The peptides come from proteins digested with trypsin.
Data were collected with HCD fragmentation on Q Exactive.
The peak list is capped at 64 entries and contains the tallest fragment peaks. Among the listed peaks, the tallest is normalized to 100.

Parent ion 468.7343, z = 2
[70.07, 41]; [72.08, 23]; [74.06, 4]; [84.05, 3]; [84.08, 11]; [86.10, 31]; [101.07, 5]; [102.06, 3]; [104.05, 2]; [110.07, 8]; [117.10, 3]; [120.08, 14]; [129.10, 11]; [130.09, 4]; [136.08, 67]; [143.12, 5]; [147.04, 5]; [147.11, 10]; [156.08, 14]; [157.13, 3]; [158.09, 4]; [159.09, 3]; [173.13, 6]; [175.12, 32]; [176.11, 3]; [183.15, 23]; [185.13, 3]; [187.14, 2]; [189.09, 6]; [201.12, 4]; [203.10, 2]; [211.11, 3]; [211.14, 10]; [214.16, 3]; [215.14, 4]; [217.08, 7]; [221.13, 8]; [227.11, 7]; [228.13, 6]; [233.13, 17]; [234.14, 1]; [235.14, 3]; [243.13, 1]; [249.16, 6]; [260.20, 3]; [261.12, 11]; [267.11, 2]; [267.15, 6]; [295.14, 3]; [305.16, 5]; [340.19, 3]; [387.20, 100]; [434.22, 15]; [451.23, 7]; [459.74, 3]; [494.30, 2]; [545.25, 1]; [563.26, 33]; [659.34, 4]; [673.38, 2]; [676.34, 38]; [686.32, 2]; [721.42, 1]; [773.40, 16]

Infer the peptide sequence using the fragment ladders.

Precursor record: m/z 468.7343 | charge 2+ | neutral mass 935.454 Da.

Start at 19.018 (water plus a proton) and follow the y series from the C-terminus:
y1 175.12: +156.10 = R
y3 434.22: +259.10 = maybe C(+57.02) + V, or M + Q; order not shown
y4 563.26: +129.04 = E
y5 676.34: +113.08 = L/I
y6 773.40: +97.06 = P
From the last y ion to the intact peptide (MH+): 163.06 = Y

From these steps alone: YPLE[259.10]R. Mass does not tell L from I, so L stands for either.

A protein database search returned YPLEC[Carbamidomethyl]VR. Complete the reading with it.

C[Carbamidomethyl]V accounts for the 259.10 gap (calc. 259.099).
Whole peptide: calculated 935.453 Da, measured 935.454.

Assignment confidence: confident, 99%
Labelled peaks:
y1: 175.12
y3: 434.22
y4: 563.26
y5: 676.34
y6: 773.40
y6^2+: 387.20
b2: 261.12
y1-NH3: 158.09
y4-H2O: 545.25
a2: 233.13
int. PL-CO: 183.15
int. PL: 211.14
int. LE-CO: 215.14
int. LE: 243.13
P immonium: 70.07
V immonium: 72.08
E-H2O immonium: 84.05
L/I immonium: 86.10
E immonium: 102.06
Y immonium: 136.08